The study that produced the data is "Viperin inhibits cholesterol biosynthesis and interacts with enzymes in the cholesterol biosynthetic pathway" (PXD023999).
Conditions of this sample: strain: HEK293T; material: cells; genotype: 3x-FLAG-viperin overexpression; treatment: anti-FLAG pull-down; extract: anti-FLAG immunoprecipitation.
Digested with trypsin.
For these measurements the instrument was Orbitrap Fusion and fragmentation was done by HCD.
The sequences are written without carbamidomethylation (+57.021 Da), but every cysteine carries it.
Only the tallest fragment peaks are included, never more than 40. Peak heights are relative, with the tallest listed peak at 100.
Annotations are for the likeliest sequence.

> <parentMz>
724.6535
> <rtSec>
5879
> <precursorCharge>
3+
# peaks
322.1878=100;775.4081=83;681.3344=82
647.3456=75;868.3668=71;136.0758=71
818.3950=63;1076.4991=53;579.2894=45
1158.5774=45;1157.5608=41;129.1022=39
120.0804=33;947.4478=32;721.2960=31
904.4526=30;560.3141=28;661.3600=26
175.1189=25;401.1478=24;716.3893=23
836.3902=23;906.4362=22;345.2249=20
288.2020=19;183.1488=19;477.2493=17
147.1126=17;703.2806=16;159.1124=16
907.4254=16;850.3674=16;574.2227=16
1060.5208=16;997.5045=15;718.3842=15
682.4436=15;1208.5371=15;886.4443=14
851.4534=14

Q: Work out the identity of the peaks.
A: 775.4081 is y8+ | 647.3456 is y6+ | 868.3668 is b7+ | 136.0758 is imm. Y | 1076.4991 is y11+ | 120.0804 is imm. F | 947.4478 is y18++ | 721.2960 is b6+ | 904.4526 is y9+ | 560.3141 is y5+ | 175.1189 is y1+ | 401.1478 is int(PMGD) | 345.2249 is y3+ | 703.2806 is b6-H2O+ | 850.3674 is b7-H2O+ | 574.2227 is b5+ | 718.3842 is y7+ | 886.4443 is y9-H2O+

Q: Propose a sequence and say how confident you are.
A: YDHGTFFPMGDEGASSQIGR - 99%

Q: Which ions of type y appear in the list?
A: y1, y3, y5, y6, y7, y8, y9, y11 and y18.

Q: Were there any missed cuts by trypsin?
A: There are none.

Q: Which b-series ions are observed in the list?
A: b5, b6 and b7.

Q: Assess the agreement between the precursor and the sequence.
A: Calculated m/z 724.6532 implies an error of +0.4 ppm.